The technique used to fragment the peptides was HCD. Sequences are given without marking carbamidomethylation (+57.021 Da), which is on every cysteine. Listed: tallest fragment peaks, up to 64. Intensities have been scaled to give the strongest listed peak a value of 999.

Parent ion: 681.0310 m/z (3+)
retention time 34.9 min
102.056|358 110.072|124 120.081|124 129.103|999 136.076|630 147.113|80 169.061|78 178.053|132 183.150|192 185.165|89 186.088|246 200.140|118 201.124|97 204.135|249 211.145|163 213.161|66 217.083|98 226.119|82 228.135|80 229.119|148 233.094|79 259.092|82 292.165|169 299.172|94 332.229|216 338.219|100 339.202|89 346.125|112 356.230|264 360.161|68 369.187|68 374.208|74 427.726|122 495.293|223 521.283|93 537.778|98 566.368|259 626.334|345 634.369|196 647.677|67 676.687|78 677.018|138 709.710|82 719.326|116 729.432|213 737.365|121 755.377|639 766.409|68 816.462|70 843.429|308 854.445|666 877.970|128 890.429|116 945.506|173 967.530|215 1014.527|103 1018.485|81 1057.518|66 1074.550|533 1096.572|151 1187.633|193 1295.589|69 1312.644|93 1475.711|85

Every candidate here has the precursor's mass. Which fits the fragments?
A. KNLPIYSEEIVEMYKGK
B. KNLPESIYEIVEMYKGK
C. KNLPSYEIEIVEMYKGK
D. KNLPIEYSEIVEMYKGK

KNLPIYSEEIVEMYKGK, option A.

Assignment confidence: confident
Marked peaks:
y1	147.113
y2	204.135
y3	332.229
y4	495.293
y5	626.334
y6	755.377
y7	854.445
y7^2	427.726
y8	967.530
y9	1096.572
y11	1312.644
y12	1475.711
y14^2	843.429
b3	356.230
b5	566.368
b6	729.432
b7	816.462
b8	945.506
b9	1074.550
b9^2	537.778
b10	1187.633
y1-H2O	129.103
y6-H2O	737.365
y6-H2O^2	369.187
b2-NH3	226.119
b3-H2O	338.219
b3-NH3	339.202
b9-NH3	1057.518
int LP-CO	183.150
int IV-CO	185.165
int NL-CO	200.140
int VE-CO	201.124
int LP	211.145
int IV	213.161
int SE	217.083
int NL	228.135
int VE	229.119
int EE	259.092
int YK	292.165
int SEE	346.125
int VEM	360.161
int PIY	374.208
int PIYSEE	719.326
imm. E	102.056
imm. Y	136.076